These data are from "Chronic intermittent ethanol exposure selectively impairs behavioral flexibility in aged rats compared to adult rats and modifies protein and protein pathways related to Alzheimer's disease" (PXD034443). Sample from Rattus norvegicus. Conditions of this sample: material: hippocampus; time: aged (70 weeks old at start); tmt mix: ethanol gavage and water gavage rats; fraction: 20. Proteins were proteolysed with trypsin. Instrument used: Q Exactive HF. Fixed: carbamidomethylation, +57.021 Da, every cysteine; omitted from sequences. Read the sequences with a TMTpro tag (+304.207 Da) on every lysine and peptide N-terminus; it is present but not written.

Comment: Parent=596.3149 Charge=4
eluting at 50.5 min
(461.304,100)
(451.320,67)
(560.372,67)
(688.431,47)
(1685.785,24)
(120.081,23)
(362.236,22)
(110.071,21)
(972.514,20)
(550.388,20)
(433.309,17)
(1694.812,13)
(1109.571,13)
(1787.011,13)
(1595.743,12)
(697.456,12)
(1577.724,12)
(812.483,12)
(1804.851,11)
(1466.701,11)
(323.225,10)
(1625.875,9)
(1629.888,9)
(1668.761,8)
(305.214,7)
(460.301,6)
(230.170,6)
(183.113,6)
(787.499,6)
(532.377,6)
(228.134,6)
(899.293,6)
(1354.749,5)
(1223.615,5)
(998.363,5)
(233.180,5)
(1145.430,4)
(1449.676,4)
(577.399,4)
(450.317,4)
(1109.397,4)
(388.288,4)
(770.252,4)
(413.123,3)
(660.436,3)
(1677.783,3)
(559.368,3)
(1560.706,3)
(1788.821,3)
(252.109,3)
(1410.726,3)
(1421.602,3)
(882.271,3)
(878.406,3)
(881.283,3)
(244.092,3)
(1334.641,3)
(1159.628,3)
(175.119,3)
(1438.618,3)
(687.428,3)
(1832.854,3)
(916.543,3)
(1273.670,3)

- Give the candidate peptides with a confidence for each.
  GVVQVENENHCDFVK, confident, 99%

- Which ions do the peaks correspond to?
  b2 461.304
y1 451.320
b3 560.372
b4 688.431
b12 1685.785
Imm-F 120.081
b1 362.236
Imm-H 110.071
y5 972.514
y2 550.388
a2 433.309
y11 1694.812
y6 1109.571
y10 1595.743
y3 697.456
y10-H2O 1577.724
y4 812.483
y12-H2O 1804.851
y9 1466.701
b12-NH3 1668.761
intact tag 305.214
b5 787.499
a3 532.377
int(VQ) 228.134
y7 1223.615
y9-NH3 1449.676
int(HCD) 413.123
a4 660.436
y11-NH3 1677.783
int(NH) 252.109
b10 1410.726
int(EN) 244.092
y8-H2O 1334.641
b8 1159.628
b13 1832.854
b6 916.543
b9 1273.670

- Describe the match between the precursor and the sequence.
  Taking 596.3146 as the calculated m/z, the error equals +0.4 ppm.